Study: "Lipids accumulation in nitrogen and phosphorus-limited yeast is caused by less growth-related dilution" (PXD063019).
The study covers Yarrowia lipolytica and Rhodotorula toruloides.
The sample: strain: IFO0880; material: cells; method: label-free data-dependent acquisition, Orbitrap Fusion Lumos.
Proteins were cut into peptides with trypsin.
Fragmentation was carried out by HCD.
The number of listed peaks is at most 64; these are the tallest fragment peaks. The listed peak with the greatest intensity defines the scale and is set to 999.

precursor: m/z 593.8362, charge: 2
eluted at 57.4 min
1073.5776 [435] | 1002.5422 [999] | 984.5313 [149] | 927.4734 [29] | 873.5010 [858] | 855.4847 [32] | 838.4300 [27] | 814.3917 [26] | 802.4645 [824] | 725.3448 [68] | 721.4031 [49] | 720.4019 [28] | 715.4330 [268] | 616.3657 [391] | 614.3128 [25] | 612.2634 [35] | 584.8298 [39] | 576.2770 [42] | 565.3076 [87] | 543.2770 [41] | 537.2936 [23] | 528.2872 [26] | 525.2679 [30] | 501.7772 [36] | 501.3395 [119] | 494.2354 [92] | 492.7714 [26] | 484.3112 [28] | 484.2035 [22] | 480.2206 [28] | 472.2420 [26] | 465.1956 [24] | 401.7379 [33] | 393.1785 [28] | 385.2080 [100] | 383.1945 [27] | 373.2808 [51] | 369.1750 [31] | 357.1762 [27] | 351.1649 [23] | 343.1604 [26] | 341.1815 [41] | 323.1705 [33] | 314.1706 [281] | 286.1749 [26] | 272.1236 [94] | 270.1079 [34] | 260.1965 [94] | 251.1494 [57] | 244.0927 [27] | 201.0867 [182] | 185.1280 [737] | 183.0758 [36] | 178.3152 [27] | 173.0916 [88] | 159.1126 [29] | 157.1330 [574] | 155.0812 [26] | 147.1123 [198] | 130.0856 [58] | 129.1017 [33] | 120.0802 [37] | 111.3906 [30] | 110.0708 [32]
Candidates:
- LAEASVDQLIK | high
Modifications: none; Error: -2.2 ppm; Intensity explained: 87%; Cleavages seen: 10 of 10; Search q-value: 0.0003; Source protein: Maintenance of telomere capping protein 1 (FGENESH: predicted gene_8.230, A0A0K3CFL7); Species: Rhodotorula toruloides; Residues the ladder does not order: none
Explained peaks: 1002.5422 (y9+), 873.5010 (y8+), 802.4645 (y7+), 185.1280 (b2+), 157.1330 (a2+), 1073.5776 (y10+), 616.3657 (y5+), 314.1706 (b3+), 715.4330 (y6+), 147.1123 (y1+), 201.0867 (int. AE), 984.5313 (y9-H2O+), 501.3395 (y4+), 385.2080 (b4+), 260.1965 (y2+), 272.1236 (int. AEA), 173.0916 (int. AE-CO), 130.0856 (y1-NH3+), 373.2808 (y3+), 584.8298 (precursor-H2O++), 501.7772 (y9++), 183.0758 (int. AE-H2O), 401.7379 (y7++), 129.1017 (y1-H2O+), 855.4847 (y8-H2O+), 927.4734 (b9+), 484.3112 (y4-NH3+), 244.0927 (int. DQ), 357.1762 (int. DQL), 286.1749 (a3+), 492.7714 (y9-H2O++), 472.2420 (b5+), 343.1604 (int. VDQ), 528.2872 (y10-H2O++), 814.3917 (b8+), 537.2936 (y10++)